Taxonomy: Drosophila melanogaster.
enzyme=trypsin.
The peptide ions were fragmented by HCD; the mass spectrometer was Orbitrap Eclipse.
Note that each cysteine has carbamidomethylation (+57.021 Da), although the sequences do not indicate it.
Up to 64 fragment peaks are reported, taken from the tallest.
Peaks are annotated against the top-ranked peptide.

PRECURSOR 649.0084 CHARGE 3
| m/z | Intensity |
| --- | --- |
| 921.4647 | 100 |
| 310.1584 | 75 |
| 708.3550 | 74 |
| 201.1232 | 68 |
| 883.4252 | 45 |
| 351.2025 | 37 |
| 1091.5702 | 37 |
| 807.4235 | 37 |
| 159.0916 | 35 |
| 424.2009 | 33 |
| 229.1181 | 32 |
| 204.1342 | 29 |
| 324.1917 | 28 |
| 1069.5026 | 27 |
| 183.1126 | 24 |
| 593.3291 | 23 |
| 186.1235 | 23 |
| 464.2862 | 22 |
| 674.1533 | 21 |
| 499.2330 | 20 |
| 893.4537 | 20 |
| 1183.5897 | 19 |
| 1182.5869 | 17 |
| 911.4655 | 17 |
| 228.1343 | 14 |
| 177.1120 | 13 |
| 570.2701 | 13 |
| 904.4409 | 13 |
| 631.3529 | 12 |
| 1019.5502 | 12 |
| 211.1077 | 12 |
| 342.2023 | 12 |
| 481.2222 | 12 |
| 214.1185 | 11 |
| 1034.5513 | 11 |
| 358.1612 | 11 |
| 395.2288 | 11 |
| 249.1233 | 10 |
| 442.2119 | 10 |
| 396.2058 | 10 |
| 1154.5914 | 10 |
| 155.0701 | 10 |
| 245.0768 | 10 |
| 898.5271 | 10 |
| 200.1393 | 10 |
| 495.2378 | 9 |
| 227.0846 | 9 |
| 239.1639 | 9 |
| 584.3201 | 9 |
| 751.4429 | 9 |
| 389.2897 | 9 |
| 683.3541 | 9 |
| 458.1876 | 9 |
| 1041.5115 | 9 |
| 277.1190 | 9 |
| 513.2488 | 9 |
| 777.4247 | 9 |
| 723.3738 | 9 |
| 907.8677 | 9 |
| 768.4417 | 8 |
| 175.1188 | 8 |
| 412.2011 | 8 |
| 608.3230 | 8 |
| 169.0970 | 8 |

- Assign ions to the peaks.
  204.13 y2, 351.20 y3, 464.29 y4, 593.33 y5, 708.36 y6, 807.42 y7, 921.46 y8, 1034.55 y9, 1091.57 y10, 723.37 y11++, 229.12 b2, 342.20 b3, 911.47 b7, 186.12 y2-H2O, 904.44 y8-NH3, 211.11 b2-H2O, 324.19 b3-H2O, 395.23 b4-H2O, 893.45 b7-H2O, 201.12 a2, 200.14 internal-IN-CO, 214.12 internal-NV, 228.13 internal-IN, 245.08 internal-DE, 358.16 internal-DEL, 412.20 internal-K[Biotin]G, 424.20 internal-SK[Biotin]-H2O, 442.21 internal-SK[Biotin], 458.19 internal-NVDE, 481.22 internal-SK[Biotin]G-H2O, 495.24 internal-ASK[Biotin]-H2O, 499.23 internal-SK[Biotin]G, 513.25 internal-ASK[Biotin], 570.27 internal-ASK[Biotin]G

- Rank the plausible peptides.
  EVLASK[Biotin]GINVDELFGK - 90%

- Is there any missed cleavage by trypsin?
  The peptide contains none.